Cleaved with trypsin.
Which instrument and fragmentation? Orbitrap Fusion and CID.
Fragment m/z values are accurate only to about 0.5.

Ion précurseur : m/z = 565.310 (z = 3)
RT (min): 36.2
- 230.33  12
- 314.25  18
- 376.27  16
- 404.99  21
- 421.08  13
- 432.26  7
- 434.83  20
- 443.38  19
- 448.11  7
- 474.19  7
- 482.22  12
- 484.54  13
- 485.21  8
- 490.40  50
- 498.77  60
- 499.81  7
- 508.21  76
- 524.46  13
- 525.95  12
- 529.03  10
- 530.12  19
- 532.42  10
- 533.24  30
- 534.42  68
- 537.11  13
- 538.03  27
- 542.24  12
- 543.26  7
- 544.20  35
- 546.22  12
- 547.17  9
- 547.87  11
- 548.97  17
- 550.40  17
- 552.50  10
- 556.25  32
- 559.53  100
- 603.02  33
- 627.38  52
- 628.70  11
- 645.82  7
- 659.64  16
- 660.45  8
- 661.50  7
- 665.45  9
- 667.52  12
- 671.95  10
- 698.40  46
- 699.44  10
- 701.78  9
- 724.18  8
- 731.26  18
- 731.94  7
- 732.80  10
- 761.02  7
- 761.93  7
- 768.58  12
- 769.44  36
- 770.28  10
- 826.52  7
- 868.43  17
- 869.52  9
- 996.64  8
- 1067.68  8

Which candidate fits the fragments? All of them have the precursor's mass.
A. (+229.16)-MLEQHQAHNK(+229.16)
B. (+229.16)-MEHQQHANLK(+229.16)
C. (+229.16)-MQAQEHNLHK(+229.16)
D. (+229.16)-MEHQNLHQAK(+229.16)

A, that is, (+229.16)-MLEQHQAHNK(+229.16).

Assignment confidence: 99%
Ions assigned:
y1	376.27
y2	490.40
y3	627.38
y3^2	314.25
y4	698.40
y5	826.52
y6^2	482.22
y7^2	546.22
y9^2	667.52
b2	474.19
b4	731.26
b5	868.43
b5^2	434.83
b6	996.64
b6^2	498.77
b7	1067.68
b7^2	534.42
b8^2	603.02
prec-H2O^3	559.53
y4 iso1	699.44
b5 iso1	869.52